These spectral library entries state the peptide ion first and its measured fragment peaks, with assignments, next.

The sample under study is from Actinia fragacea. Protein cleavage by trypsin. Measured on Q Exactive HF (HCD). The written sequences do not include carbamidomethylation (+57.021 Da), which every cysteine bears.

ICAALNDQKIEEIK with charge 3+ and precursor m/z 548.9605
101.071 [16] (immonium Q), 102.055 [23] (immonium E), 104.053 [9], 110.072 [20], 115.087 [11], 120.081 [53], 127.087 [9], 129.103 [100] (y_1-H2O), 130.050 [13], 130.087 [34] (y_1-NH3)
131.118 [58], 133.043 [27] (immonium C(cam)), 136.076 [83], 141.066 [10], 143.082 [12], 147.077 [15], 147.113 [81] (y_1), 148.061 [17], 157.134 [43], 159.092 [32]
175.119 [17], 183.113 [16], 183.149 [13], 185.129 [16], 186.124 [25], 187.108 [28], 200.140 [9], 201.124 [13], 203.103 [26], 204.081 [27]
211.145 [14], 212.103 [9], 214.119 [11], 221.129 [12], 228.134 [11], 231.098 [27], 232.075 [29], 240.135 [11], 242.186 [10] (y_2-H2O), 246.128 [19] (a_2)
249.124 [9], 254.150 [10], 257.096 [14], 259.093 [10], 260.197 [51] (y_2), 274.122 [26] (b_2), 298.176 [9], 303.112 [56] (internal CAA), 416.195 [12] (b_4), 518.282 [15] (y_4)
558.799 [16] (y_9 2+), 615.340 [25] (y_10 2+), 631.365 [17] (y_5), 632.358 [13], 650.859 [22] (y_11 2+), 661.845 [10], 686.378 [32] (y_12 2+), 759.459 [11] (y_6), 766.392 [31] (y_13 2+), 795.418 [12]
866.457 [23], 1002.544 [20] (y_8), 1116.587 [27] (y_9), 1229.673 [12] (y_10)
Confidence: secure

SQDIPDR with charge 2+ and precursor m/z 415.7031
101.071 [13] (immonium Q), 102.055 [14], 105.066 [65], 110.071 [30], 112.087 [7] (immonium R-NH3), 117.102 [15], 120.080 [22], 126.054 [6], 127.050 [6], 129.065 [9]
129.102 [50], 130.086 [20], 136.075 [22], 143.117 [6], 147.112 [27], 156.076 [8], 158.092 [6] (y_1-NH3), 159.076 [10], 171.112 [6], 173.128 [6]
175.118 [92] (y_1), 181.060 [23], 183.112 [10], 185.091 [6], 188.102 [6] (a_2), 189.086 [16], 199.070 [13] (b_2-NH3), 201.122 [67], 204.133 [7], 210.241 [10]
211.107 [12], 213.086 [7], 216.097 [43] (b_2), 217.081 [7], 228.133 [13], 229.117 [26], 230.113 [7], 289.160 [7], 301.186 [13], 314.096 [19] (b_3-NH3)
331.123 [33] (b_3), 357.181 [11], 360.197 [24], 363.180 [8] (y_6-H2O 2+), 370.170 [24] (y_3-NH3), 373.206 [23], 383.670 [8], 387.197 [100] (y_3), 461.244 [26], 473.280 [17]
474.263 [20], 500.280 [65] (y_4), 517.270 [7], 560.312 [39], 588.307 [12], 602.321 [59], 603.305 [49], 604.264 [17], 615.306 [98] (y_5), 713.353 [7]
714.336 [15], 726.338 [29] (y_6-NH3), 730.414 [6], 731.363 [54]
Confidence: probable

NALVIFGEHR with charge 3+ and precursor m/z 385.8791
101.071 [8], 102.055 [7] (immonium E), 104.053 [7], 110.071 [24] (immonium H), 113.071 [9], 120.081 [97] (immonium F), 129.102 [39], 130.086 [19], 136.075 [8], 141.065 [20]
143.117 [10], 147.112 [37], 156.076 [13], 157.133 [11], 158.092 [47] (a_2), 159.091 [7], 161.091 [7], 170.059 [8], 173.128 [8], 175.118 [46] (y_1)
185.164 [62], 186.086 [15] (b_2), 186.123 [13], 187.107 [8], 195.112 [9], 201.123 [29], 213.159 [27], 233.164 [9], 237.122 [11], 244.165 [16]
255.144 [8], 258.108 [7], 260.196 [19], 265.117 [6], 272.105 [25], 272.170 [32], 284.196 [6] (internal ALV), 288.202 [7], 294.180 [9], 299.170 [8] (b_3)
300.100 [10], 312.176 [32] (y_2), 323.158 [17] (y_5 2+), 329.189 [39], 353.180 [8], 359.202 [100], 364.184 [10], 371.190 [9] (y_6-NH3 2+), 374.528 [6], 379.698 [10] (y_6 2+)
398.180 [13], 399.258 [6], 441.218 [7] (y_3), 454.275 [9], 472.285 [77], 477.269 [6], 498.239 [50] (y_4), 553.343 [6], 560.315 [12], 623.373 [8]
645.307 [81] (y_5), 657.367 [26], 758.391 [30] (y_6), 857.457 [8] (y_7)
Confidence: secure

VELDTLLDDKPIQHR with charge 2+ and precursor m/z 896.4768
101.071 [6] (immonium Q), 102.055 [8] (immonium E), 120.080 [8], 129.102 [21], 136.075 [9], 173.091 [7], 175.118 [32] (y_1), 195.075 [10], 201.122 [17] (a_2), 213.086 [8]
213.122 [20], 215.139 [12] (internal TL), 228.133 [7], 229.117 [68] (b_2), 290.079 [8], 303.783 [12], 312.154 [12] (internal LDT-H2O), 312.177 [19] (y_2), 330.164 [22] (internal LDT), 340.149 [10] (internal ELD-H2O)
342.201 [18] (b_3), 343.161 [6], 358.159 [8] (internal ELD), 425.238 [6], 440.236 [13] (y_3), 441.198 [6], 443.248 [13] (internal LDTL), 457.227 [15] (b_4), 459.208 [8] (internal ELDT), 514.305 [6]
540.265 [14] (b_5-H2O), 554.279 [7], 558.273 [31] (b_5), 561.305 [7] (y_9 2+), 572.290 [12], 617.846 [9] (y_10 2+), 626.337 [6], 643.365 [6] (a_6), 650.369 [96] (y_5), 653.348 [13] (b_6-H2O)
668.367 [37] (y_11 2+), 671.360 [19] (b_6), 685.379 [9], 725.883 [10] (y_12 2+), 748.320 [12], 778.463 [84] (y_6), 782.424 [41] (y_13 2+), 799.506 [6], 846.945 [16] (y_14 2+), 855.450 [24]
879.361 [20], 887.472 [16] (precursor-H2O 2+), 893.491 [48] (y_7), 976.421 [8], 977.410 [6], 1008.516 [83] (y_8), 1121.600 [100] (y_9), 1234.687 [34] (y_10), 1241.667 [21], 1245.629 [7]
1259.536 [9], 1335.732 [24] (y_11), 1450.755 [27] (y_12), 1563.836 [10] (y_13)
Confidence: secure

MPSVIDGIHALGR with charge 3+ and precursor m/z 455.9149
102.055 [15], 104.053 [94] (immonium M), 110.071 [63] (immonium H), 116.070 [17], 120.080 [100], 129.102 [52], 130.086 [17], 132.102 [27], 133.060 [11], 136.075 [22]
143.117 [18], 147.112 [30], 157.097 [17], 159.091 [11], 159.112 [37], 167.081 [20], 173.128 [12], 175.118 [27] (y_1), 179.048 [11], 181.096 [11]
183.148 [18], 185.091 [31], 185.164 [34], 187.107 [32], 197.127 [15], 199.179 [11], 201.122 [24], 210.887 [21], 211.143 [22], 213.159 [18]
215.138 [13], 227.174 [18], 229.118 [21], 229.154 [40], 231.112 [12], 232.139 [11] (y_2), 235.107 [12], 244.164 [11], 246.123 [14], 251.150 [11]
266.148 [17] (internal PSV-H2O), 277.163 [33] (y_5 2+), 284.159 [16] (internal PSV), 295.139 [14], 323.134 [13], 345.223 [47] (y_3), 362.215 [22] (y_7 2+), 412.567 [22], 416.260 [41] (y_4), 419.727 [19] (y_8 2+)
474.264 [34], 476.270 [31] (y_9 2+), 525.803 [12] (y_10 2+), 526.302 [14] (y_10 2+ isotope), 550.260 [40], 553.319 [40] (y_5), 569.320 [21] (y_11 2+), 587.348 [47], 636.343 [31], 663.342 [36]
700.430 [15], 723.423 [40] (y_7), 838.448 [65] (y_8), 951.531 [41] (y_9)
Confidence: secure

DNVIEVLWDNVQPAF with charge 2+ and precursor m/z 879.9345
100.202 [12], 102.949 [11], 120.081 [18] (immonium F), 127.087 [26], 136.076 [14], 141.102 [48], 160.089 [12], 169.097 [85], 169.135 [13], 207.782 [11]
209.082 [11], 210.979 [58], 210.989 [15], 210.999 [18], 230.077 [67] (b_2), 233.310 [12], 237.123 [36] (y_2), 240.171 [23], 268.167 [26], 277.130 [13]
286.140 [36], 329.146 [96] (b_3), 334.176 [100] (y_3), 338.980 [11], 342.202 [14] (internal VIE), 385.209 [20], 397.208 [51], 416.157 [19] (internal WDN), 440.161 [18], 442.230 [20] (b_4)
459.181 [12], 463.169 [29], 513.208 [12], 544.277 [38] (y_5-NH3), 557.256 [15], 571.270 [20] (b_5), 591.422 [13], 626.257 [16], 628.308 [28], 643.281 [17]
652.683 [15], 653.314 [22] (b_6-NH3), 653.846 [12], 670.340 [46] (b_6), 812.167 [14], 1297.634 [18] (b_11), 1719.513 [13]
Confidence: probable